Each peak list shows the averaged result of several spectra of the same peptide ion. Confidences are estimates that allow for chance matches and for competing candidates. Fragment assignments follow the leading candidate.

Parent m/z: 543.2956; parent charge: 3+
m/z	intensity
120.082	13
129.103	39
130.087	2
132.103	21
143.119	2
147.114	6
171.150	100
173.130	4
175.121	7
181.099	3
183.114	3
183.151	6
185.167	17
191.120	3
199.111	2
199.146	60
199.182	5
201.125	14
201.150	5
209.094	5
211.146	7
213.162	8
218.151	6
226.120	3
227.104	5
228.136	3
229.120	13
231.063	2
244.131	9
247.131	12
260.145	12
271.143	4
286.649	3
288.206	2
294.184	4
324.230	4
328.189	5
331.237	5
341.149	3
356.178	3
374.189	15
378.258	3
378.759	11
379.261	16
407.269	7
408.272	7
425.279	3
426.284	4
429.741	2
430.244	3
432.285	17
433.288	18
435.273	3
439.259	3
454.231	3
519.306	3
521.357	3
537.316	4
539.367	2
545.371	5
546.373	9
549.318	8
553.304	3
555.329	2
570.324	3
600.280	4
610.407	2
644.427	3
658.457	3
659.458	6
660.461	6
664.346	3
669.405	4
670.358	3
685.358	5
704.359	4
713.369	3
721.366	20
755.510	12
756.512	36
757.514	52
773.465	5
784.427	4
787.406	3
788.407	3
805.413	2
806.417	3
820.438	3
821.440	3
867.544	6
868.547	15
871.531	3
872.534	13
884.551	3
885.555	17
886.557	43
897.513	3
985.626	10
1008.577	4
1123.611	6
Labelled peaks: y1 = 132.103; y2-H2O = 229.120; y2 = 247.131; b2 = 260.145; b3-H2O = 356.178; b3 = 374.189; y10-H2O 2+ = 570.324; b5 = 600.280; b6 = 713.369; y8-H2O = 897.513
Peptide: MKNPEIVKVNLDDL 0.90
Molecular formula: C71H122N18O23S
Explained intensity: 10%

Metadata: The material is from Escherichia coli. Fragmentation | HCD.